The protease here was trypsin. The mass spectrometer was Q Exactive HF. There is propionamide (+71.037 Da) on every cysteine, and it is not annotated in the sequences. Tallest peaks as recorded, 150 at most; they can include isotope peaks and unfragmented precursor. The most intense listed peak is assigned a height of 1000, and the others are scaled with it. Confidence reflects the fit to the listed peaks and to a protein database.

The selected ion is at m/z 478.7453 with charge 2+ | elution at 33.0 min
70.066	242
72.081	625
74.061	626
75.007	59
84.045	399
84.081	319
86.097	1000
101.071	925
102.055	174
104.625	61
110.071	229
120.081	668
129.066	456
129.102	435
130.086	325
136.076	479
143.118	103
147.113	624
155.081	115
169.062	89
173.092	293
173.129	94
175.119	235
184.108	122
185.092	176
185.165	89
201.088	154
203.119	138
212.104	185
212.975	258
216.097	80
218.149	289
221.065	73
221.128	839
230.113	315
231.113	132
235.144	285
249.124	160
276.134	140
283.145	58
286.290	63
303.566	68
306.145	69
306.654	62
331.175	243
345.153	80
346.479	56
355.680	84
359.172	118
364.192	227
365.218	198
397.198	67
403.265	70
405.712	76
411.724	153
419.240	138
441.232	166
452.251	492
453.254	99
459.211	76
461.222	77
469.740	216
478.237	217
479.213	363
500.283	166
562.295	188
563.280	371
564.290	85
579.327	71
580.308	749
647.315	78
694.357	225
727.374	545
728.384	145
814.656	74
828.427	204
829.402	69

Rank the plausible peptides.
- GATFQSFAK, confident

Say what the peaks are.
| m/z | ion |
|---|---|
| 147.113 | y1 |
| 218.149 | y2 |
| 365.218 | y3 |
| 452.251 | y4 |
| 580.308 | y5 |
| 727.374 | y6 |
| 364.192 | y6++ |
| 828.427 | y7 |
| 129.066 | b2 |
| 230.113 | b3 |
| 129.102 | y1-H2O |
| 130.086 | y1-NH3 |
| 562.295 | y5-H2O |
| 563.280 | y5-NH3 |
| 355.680 | y6-NH3++ |
| 405.712 | y7-H2O++ |
| 441.232 | y8-H2O++ |
| 212.104 | b3-H2O |
| 359.172 | b4-H2O |
| 101.071 | a2 |
| 469.740 | p-H2O++ |
| 155.081 | int. AT-H2O |
| 173.092 | int. AT |
| 216.097 | int. QS |
| 221.128 | int. TF-CO |
| 231.113 | int. TF-H2O |
| 249.124 | int. TF |
| 276.134 | int. FQ |
| 306.145 | int. SFA |
| 74.061 | T immonium |
| 84.045 | Q-NH3 immonium |
| 84.081 | K-NH3 immonium |
| 120.081 | F immonium |
| 453.254 | y4 isotope |
| 728.384 | y6 isotope |

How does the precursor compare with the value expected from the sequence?
The error is -0.3 ppm relative to the theoretical m/z of 478.7454.

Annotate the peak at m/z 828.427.
mz=828.427; ion=y7; description=the last 7 residues (TFQSFAK), charge 1+